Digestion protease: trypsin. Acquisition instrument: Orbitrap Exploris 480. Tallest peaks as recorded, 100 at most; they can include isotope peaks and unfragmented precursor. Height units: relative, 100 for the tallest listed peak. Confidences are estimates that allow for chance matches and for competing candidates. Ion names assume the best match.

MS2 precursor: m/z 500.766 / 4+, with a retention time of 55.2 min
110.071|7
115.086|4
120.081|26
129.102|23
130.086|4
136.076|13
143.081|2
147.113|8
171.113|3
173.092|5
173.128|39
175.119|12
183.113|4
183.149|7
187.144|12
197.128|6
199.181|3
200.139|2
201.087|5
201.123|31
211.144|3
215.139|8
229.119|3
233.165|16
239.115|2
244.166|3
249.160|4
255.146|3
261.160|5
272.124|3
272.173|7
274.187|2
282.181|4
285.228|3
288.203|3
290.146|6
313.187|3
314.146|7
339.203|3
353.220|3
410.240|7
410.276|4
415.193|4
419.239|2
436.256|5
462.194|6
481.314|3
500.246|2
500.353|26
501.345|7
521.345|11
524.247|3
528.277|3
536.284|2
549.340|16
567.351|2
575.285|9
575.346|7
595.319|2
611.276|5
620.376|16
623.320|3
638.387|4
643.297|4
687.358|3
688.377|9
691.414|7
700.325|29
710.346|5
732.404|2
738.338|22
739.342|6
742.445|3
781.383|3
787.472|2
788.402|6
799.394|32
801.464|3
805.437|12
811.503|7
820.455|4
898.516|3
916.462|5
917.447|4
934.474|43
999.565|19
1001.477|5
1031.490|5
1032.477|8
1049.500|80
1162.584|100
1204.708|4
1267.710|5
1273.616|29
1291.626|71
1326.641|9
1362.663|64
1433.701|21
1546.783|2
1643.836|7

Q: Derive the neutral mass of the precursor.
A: The neutral mass is 1999.035 Da, from (m/z − 1.00728) × 4.

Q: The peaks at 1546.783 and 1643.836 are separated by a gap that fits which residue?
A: Measured gap 97.053 versus residue mass 97.053: a match to proline (P).

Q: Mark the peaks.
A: internal AA-CO = 115.086; immonium F = 120.081; internal AA = 143.081; internal AE-CO = 173.092; y1 = 175.119; internal PI-CO = 183.149; internal AE = 201.087; a2 = 201.123; internal PI = 211.144; b2 = 229.119; y2-NH3 = 255.146; internal AAE = 272.124; y2 = 272.173; internal PIA = 282.181; b3-H2O = 339.203; internal PIAA = 353.220; internal KPIA = 410.276; y3 = 419.239; b4-H2O = 436.256; b5-H2O = 549.340; b5 = 567.351; y4 = 575.346; b6-H2O = 620.376; b6 = 638.387; y5-NH3 = 687.358; b7-H2O = 691.414; y6-NH3 = 788.402; y6 = 805.437; b8-H2O = 820.455; y7-H2O = 916.462; y7-NH3 = 917.447; y7 = 934.474; y8-H2O = 1031.490; y8-NH3 = 1032.477; y8 = 1049.500; y9 = 1162.584; y10-H2O = 1273.616; y10 = 1291.626; y11 = 1362.663; y12 = 1433.701; y13 = 1546.783; y14 = 1643.836

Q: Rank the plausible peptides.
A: EVKPIAAEIDETERFPR
Match probability: 0.99
Other contenders: none